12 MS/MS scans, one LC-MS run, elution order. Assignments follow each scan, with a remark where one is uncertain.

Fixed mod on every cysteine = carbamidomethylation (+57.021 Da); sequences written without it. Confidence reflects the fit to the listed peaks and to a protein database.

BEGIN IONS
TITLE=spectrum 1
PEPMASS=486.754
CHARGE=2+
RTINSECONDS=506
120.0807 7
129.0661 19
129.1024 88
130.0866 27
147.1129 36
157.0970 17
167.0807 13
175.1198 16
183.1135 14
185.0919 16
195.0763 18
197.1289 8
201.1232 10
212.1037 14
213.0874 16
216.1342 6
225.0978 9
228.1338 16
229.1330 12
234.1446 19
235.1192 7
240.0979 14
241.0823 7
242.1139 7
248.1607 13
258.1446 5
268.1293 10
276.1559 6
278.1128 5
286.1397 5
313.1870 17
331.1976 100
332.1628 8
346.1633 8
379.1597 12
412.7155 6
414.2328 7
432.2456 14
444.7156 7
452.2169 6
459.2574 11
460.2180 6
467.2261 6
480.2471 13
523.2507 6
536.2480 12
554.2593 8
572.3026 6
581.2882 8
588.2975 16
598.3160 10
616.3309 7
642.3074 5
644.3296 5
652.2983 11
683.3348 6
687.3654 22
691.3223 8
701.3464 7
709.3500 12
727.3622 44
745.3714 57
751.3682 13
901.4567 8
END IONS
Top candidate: AGVETT[-18.0106]TPSK
Confidence: tentative
Other contenders: AGVET[-18.0106]TTPSK (doubtful)
Ion assignments, taking the likeliest candidate:
129.0661 b2+
129.1024 y1-H2O+
130.0866 y1-NH3+
147.1129 y1+
157.0970 int. GV
167.0807 int. TT[-18.0106]-H2O
185.0919 int. TT[-18.0106]
216.1342 y2-H2O+
228.1338 b3+
234.1446 y2+
258.1446 y5++
268.1293 int. GVE-H2O
286.1397 int. GVE
313.1870 y3-H2O+
331.1976 y3+
414.2328 y4-H2O+
432.2456 y4+
523.2507 b6-H2O+
598.3160 y6-H2O+
616.3309 y6+
642.3074 b7+
727.3622 y7-H2O+
745.3714 y7+
901.4567 y9+

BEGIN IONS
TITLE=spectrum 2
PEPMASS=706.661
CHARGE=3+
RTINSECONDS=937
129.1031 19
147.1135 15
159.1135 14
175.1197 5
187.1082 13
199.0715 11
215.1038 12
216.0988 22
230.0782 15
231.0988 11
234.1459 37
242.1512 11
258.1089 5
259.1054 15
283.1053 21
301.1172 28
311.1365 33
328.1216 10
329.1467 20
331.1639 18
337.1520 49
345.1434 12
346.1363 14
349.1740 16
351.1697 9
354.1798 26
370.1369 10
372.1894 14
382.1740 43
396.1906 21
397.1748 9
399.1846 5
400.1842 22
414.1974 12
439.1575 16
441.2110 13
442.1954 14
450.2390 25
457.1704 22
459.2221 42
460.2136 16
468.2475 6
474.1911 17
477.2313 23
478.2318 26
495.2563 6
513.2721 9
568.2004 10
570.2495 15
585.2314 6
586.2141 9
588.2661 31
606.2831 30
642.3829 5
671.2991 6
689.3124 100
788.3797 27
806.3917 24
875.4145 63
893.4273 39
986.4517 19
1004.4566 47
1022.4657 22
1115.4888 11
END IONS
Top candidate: no peptide assigned

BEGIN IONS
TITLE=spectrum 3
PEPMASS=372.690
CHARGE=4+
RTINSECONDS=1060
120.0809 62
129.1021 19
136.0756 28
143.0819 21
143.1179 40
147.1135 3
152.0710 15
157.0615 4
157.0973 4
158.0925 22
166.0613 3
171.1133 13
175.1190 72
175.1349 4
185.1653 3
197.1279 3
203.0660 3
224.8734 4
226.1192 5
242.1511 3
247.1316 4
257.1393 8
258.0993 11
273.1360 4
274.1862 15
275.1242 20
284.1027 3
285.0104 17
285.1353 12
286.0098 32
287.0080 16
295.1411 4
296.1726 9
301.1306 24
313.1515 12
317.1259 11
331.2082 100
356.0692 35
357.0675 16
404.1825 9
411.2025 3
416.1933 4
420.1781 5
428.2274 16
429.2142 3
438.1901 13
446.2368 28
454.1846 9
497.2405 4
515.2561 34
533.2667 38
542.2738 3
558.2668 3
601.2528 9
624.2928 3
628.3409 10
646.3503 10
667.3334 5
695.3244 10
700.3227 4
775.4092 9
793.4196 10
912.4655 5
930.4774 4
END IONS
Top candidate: AAVYH[+15.9949]HFISDGVR
Confidence: leaning
Ion assignments:
120.0809 immonium F
129.1021 int. GV-CO
136.0756 immonium Y
143.0819 b2+
143.1179 int. AV-CO
157.0973 int. GV
158.0925 y1-NH3+
171.1133 int. AV
175.1190 y1+
203.0660 int. SD
242.1511 b3+
257.1393 int. HF-CO
274.1862 y2+
285.1353 int. HF
317.1259 int. YH[+15.9949]
331.2082 y3+
416.1933 int. VYH[+15.9949]
428.2274 y4-H2O+
438.1901 int. H[+15.9949]HF
446.2368 y4+
454.1846 int. YH[+15.9949]H
515.2561 y5-H2O+
533.2667 y5+
542.2738 y9++
558.2668 b5+
601.2528 int. YH[+15.9949]HF
628.3409 y6-H2O+
646.3503 y6+
667.3334 a6+
695.3244 b6+
775.4092 y7-H2O+
793.4196 y7+
912.4655 y8-H2O+
930.4774 y8+

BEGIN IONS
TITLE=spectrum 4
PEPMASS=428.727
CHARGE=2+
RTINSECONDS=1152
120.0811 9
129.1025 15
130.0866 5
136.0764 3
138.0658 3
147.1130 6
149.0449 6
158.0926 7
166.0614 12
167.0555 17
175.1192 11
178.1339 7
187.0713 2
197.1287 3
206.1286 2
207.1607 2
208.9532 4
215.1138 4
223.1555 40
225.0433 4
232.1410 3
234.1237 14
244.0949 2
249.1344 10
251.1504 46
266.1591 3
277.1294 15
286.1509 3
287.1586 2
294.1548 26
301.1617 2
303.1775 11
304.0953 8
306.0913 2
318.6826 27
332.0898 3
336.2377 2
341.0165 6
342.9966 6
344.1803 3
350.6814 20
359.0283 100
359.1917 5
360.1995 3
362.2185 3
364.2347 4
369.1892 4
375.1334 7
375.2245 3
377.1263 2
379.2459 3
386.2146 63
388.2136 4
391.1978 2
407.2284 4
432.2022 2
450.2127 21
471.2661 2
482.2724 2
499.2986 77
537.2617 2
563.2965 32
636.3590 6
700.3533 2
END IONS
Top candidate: [+43.0058]-LHIM[+15.9949]AGR
Confidence: fairly confident
Calculated mass: 855.4385 Da; Residues the ladder does not order: none
Ion assignments:
129.1025 a1+
158.0926 y1-NH3+
175.1192 y1+
215.1138 y2-NH3+
232.1410 y2+
266.1591 a2+
286.1509 y3-NH3+
294.1548 b2+
303.1775 y3+
318.6826 y6-CH4SO++
350.6814 y6++
379.2459 a3+
386.2146 y4-CH4SO+
432.2022 y4-H2O+
450.2127 y4+
499.2986 y5-CH4SO+
563.2965 y5+
636.3590 y6-CH4SO+
700.3533 y6+

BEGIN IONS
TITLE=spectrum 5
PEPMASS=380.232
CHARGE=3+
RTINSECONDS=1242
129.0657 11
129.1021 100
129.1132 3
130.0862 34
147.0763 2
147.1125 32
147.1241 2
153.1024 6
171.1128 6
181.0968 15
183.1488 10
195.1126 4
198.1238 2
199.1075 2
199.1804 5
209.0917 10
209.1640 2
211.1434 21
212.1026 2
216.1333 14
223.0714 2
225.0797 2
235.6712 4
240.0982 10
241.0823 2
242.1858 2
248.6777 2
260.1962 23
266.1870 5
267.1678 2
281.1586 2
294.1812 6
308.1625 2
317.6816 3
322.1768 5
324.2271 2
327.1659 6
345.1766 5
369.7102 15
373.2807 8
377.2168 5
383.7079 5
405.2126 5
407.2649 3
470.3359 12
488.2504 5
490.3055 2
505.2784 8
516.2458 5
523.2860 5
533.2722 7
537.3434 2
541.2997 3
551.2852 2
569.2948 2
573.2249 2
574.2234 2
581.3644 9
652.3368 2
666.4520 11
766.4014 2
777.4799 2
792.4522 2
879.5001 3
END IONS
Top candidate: SKEQLT[-18.0106]PLIK
Confidence: fairly confident
Calculated mass: 1137.6758 Da; From protein: Apolipoprotein A-II (APOA2, P02652); Position in protein: 68-77; Residues the ladder does not order: S1-K2, L5-T6
Ion assignments:
129.1021 y1-H2O+
130.0862 y1-NH3+
147.1125 y1+
198.1238 b2-H2O+
199.1075 b2-NH3+
216.1333 b2+
235.6712 y4++
242.1858 y2-H2O+
260.1962 y2+
294.1812 int. LT[-18.0106]P
324.2271 int. PLI
327.1659 b3-H2O+
345.1766 b3+
373.2807 y3+
383.7079 b7++
407.2649 int. LT[-18.0106]PL
470.3359 y4+
569.2948 b5-NH3+
652.3368 b6-NH3+
666.4520 y6+
766.4014 b7+
777.4799 y7-NH3+
879.5001 b8+

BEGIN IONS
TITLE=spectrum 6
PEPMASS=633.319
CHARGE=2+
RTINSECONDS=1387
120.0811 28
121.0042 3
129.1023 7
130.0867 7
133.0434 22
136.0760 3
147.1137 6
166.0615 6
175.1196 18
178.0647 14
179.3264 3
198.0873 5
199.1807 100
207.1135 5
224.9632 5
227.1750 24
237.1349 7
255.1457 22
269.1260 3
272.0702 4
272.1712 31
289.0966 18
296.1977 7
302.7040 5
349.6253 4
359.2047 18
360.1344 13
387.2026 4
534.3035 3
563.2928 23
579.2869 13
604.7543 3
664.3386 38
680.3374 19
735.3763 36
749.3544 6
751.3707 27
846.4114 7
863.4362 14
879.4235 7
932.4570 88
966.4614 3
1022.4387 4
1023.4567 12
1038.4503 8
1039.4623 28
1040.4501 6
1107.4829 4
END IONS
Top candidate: not identified

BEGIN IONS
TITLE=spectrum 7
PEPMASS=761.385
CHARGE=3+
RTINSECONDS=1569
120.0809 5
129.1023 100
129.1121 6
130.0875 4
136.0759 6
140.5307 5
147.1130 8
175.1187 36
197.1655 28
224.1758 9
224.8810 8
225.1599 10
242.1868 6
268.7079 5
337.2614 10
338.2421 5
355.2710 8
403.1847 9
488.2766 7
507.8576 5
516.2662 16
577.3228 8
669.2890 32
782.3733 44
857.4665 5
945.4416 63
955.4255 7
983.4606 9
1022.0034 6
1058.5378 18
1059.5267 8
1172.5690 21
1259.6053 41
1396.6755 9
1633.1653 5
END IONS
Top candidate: KLISVDTEHSNIYLQN[-17.0265]GPDR
Confidence: tentative
Other contenders: KLISVDTEHSNIYLQ[-17.0265]NGPDR (doubtful)
Ion assignments, taking the likeliest candidate:
129.1121 immonium R
136.0759 immonium Y
175.1187 y1+
224.1758 b2-H2O+
225.1599 b2-NH3+
242.1868 b2+
337.2614 b3-H2O+
338.2421 b3-NH3+
355.2710 b3+
403.1847 int. SVDT
669.2890 y6+
782.3733 y7+
945.4416 y8+
955.4255 y17-H2O++
1058.5378 y9+
1172.5690 y10+
1259.6053 y11+
1396.6755 y12+

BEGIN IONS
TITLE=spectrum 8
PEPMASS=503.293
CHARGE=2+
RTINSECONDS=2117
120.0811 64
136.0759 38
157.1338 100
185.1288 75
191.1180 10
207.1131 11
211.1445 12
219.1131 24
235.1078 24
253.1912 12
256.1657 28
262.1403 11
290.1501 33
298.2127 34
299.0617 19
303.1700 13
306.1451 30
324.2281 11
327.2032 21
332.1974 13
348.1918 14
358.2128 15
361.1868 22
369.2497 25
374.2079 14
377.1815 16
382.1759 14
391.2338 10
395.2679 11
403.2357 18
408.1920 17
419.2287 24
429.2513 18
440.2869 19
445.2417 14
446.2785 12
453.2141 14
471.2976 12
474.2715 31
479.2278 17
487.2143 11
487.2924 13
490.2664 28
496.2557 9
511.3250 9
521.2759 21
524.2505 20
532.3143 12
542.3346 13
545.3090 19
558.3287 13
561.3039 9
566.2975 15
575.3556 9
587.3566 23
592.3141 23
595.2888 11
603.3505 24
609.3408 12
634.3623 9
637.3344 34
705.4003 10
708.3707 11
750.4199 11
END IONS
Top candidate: IALFDKQK[+43.0058]
Confidence: doubtful
Other contenders: IALFDK[+43.0058]QK (doubtful)
Ion assignments, taking the likeliest candidate:
120.0811 immonium F
157.1338 a2+
185.1288 b2+
298.2127 b3+
332.1974 int. ALF
429.2513 y3-NH3+
446.2785 y3+
561.3039 y4+
708.3707 y5+

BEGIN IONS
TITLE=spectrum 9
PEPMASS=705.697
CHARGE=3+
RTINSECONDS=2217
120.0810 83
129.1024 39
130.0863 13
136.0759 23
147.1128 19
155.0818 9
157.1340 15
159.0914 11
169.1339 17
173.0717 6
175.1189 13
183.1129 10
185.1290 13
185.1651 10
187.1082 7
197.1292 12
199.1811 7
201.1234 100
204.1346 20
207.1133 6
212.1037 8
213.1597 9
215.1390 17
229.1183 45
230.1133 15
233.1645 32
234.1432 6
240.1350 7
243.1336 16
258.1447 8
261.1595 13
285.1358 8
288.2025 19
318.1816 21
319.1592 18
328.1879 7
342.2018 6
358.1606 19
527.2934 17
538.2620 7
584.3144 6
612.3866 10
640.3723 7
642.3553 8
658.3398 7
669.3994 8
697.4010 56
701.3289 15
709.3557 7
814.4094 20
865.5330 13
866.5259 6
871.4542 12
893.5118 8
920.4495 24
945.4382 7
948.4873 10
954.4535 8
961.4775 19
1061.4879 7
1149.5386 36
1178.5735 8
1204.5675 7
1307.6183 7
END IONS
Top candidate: DLEIEVVLFHPNYNIN[+0.9840]GK
Confidence: fairly confident
Other contenders: DLEIEVVLFHPNYN[+0.9840]INGK (doubtful)
Calculated mass: 2114.0684 Da; From protein: Complement factor B (CFB, P00751); Position in protein: 547-564; Residues the ladder does not order: D1-L2, I4-L8, F9-H10, P11-N12, Y13-I15
Ion assignments, taking the likeliest candidate:
120.0810 immonium F
129.1024 y1-H2O+
130.0863 y1-NH3+
136.0759 immonium Y
147.1128 y1+
187.1082 y2-NH3+
201.1234 a2+
204.1346 y2+
229.1183 b2+
319.1592 y3+
328.1879 int. EVV
342.2018 int. IEV
358.1606 b3+
709.3557 y6+
814.4094 y14-NH3++
920.4495 y8+
1204.5675 y10+

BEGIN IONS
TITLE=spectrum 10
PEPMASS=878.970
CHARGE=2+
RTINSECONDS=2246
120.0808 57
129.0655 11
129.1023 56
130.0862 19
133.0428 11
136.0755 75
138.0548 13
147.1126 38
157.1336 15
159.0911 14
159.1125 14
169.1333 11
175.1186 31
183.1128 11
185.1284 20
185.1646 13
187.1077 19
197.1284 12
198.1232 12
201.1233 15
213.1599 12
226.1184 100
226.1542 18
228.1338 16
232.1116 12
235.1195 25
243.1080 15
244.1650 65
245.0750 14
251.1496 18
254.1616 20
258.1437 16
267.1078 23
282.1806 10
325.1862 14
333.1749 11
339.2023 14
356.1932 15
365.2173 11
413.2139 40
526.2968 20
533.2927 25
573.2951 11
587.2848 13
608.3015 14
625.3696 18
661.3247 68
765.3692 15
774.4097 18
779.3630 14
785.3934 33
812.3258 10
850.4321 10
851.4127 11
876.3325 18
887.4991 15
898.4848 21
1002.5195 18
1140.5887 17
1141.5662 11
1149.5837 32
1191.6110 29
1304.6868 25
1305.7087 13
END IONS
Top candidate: [+43.0058]-IAPQLSTEELVSLGEK
Confidence: tentative
Ion assignments:
129.1023 a1+
130.0862 y1-NH3+
147.1126 y1+
228.1338 b2+
258.1437 y2-H2O+
325.1862 b3+
333.1749 y3+
533.2927 y5+
1191.6110 y11+
1304.6868 y12+

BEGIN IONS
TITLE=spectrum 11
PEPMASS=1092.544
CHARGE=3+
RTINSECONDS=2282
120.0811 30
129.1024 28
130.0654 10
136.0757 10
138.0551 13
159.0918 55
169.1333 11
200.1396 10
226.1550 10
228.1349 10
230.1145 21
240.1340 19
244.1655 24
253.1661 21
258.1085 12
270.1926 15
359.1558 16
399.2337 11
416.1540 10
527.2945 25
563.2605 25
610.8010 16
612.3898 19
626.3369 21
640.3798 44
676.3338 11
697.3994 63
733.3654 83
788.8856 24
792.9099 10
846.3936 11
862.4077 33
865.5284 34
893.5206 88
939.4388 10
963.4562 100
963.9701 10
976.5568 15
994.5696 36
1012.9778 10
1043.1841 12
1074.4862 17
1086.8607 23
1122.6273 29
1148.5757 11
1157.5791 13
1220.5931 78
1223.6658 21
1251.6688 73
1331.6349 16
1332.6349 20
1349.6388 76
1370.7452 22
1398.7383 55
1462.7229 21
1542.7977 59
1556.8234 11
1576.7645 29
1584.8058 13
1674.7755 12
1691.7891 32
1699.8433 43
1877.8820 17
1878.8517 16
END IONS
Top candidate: unassigned

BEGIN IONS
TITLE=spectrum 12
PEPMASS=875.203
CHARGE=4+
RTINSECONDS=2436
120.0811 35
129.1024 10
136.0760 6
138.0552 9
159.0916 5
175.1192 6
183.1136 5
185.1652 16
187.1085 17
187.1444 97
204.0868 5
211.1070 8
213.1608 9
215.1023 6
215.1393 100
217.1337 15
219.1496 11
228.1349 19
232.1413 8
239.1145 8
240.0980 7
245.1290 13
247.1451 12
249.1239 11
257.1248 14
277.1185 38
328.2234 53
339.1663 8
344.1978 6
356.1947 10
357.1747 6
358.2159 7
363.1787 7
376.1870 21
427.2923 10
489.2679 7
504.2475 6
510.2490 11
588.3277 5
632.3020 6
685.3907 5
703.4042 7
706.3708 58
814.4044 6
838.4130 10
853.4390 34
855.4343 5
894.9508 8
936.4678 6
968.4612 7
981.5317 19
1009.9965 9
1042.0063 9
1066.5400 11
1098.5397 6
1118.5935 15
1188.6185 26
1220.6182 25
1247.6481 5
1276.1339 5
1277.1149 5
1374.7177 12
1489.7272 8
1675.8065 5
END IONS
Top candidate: TLLVFEVQQP[+15.9949]FLFVLW[+31.9898]DQQHKFPVFMGR
Confidence: tentative
Ion assignments:
120.0811 immonium F
159.0916 immonium W
175.1192 y1+
185.1652 int. LV-CO
187.1444 a2+
213.1608 int. LV
215.1393 b2+
217.1337 int. FP-CO
219.1496 int. VF-CO
228.1349 int. VQ
232.1413 y2+
245.1290 int. FP
247.1451 int. VF
249.1239 int. FE-CO
257.1248 int. QQ
277.1185 int. FE
328.2234 b3+
339.1663 int. EVQ-H2O
344.1978 int. FPV
356.1947 int. VQQ
357.1747 int. EVQ
363.1787 y3+
376.1870 int. VFE
427.2923 b4+
489.2679 int. LVFE
504.2475 int. FEVQ
510.2490 y4+
685.3907 b6-H2O+
703.4042 b6+
706.3708 y6+
853.4390 y7+
981.5317 y8+
1118.5935 y9+
1220.6182 y19++
1276.1339 y20-NH3++
1374.7177 y11+
1489.7272 y12+

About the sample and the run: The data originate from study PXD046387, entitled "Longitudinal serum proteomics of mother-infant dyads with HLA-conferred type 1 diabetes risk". The biological material was derived from Homo sapiens. Sample details: material: serum; clinical group: HLA-conferred type 1 diabetes risk. Peptides were generated by digestion with trypsin. Peptides were fragmented with HCD and the spectra were recorded on Q Exactive HF.